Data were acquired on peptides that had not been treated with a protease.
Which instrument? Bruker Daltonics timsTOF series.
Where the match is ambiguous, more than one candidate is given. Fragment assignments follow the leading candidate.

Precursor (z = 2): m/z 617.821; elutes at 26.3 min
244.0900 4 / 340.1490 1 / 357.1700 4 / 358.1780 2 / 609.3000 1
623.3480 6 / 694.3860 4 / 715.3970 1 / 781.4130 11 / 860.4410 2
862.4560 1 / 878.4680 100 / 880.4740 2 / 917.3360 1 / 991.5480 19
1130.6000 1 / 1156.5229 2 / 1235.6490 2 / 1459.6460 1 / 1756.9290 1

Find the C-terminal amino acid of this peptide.
Tyrosine (Y).

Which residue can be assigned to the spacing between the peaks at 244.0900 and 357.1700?
The step is 113.0800; leucine or isoleucine (L/I) has residue mass 113.0841 and matches it.

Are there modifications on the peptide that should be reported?
No, none.

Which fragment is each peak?
244.0900  b2
340.1490  b3-NH3
357.1700  b3
358.1780  b3 M+1
609.3000  prec-NH3(2+)
623.3480  y5
694.3860  y6
781.4130  y7
860.4410  y8-H2O
878.4680  y8
991.5480  y9

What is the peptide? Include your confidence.
NELPSAATLRY (confidence 0.99)

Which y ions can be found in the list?
y5, y6, y7, y8 and y9.